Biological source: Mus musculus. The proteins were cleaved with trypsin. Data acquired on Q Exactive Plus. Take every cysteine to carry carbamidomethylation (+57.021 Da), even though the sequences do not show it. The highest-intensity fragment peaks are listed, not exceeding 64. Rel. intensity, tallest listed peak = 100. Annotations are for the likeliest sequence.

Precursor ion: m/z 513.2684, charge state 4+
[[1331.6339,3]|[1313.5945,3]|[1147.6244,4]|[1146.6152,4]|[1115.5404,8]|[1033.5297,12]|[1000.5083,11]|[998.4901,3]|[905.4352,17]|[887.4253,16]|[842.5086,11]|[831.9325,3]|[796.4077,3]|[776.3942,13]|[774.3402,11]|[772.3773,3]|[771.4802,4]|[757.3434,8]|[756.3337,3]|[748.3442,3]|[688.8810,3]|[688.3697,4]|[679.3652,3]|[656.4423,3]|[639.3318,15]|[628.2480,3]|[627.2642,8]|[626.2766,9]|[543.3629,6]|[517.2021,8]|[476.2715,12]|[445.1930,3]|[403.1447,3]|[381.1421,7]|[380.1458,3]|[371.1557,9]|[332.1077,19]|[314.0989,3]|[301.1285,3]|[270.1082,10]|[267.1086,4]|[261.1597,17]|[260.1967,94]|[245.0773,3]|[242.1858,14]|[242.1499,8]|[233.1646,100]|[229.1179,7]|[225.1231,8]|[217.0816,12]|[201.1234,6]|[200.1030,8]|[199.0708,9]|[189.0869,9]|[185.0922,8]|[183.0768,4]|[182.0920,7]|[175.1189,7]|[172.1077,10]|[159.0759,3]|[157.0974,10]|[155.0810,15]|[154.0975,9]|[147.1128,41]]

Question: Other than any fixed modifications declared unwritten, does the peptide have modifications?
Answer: No, none to report.

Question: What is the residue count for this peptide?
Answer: 17 residues.

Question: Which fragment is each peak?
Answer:
147.1128  y(1) +K
260.1967  y(2) +L
476.2715  y(4) +TD
639.3318  y(5) +Y
776.3942  y(6) +H
905.4352  y(7) +E
1033.5297  y(8) +K
1146.6152  y(9) +L
261.1597  b(2) +FL
242.1858  y(2)-18
233.1646  a(2)
159.0759  int(AS)
172.1077  int(QA-28)
189.0869  int(SE-28)
199.0708  int(SE-18)
200.1030  int(QA)
201.1234  int(DL-28)
217.0816  int(SE)
229.1179  int(DL)
242.1499  int(LQ)
245.0773  int(ED)
267.1086  int(EH)
301.1285  int(HY)
314.0989  int(SED-18)
332.1077  int(SED)
380.1458  int(YTD)
403.1447  int(ASED)
445.1930  int(SEDL)
517.2021  int(HYTD)
1147.6244  y(9) M+1

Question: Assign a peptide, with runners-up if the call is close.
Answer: FLQASEDLLKEHYTDLK
ID confidence: 99%

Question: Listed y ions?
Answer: y1, y2, y4, y5, y6, y7, y8 and y9.

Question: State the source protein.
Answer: Nucleoside diphosphate kinase A (Nme1, P15532), residues 40 to 56; the same sequence is also encoded elsewhere (other genes: 1).

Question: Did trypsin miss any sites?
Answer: 1 (after K10).

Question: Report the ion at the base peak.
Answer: m/z 233.1646 represents a(2), namely the first 2 residues (FL), charge 1+, minus CO.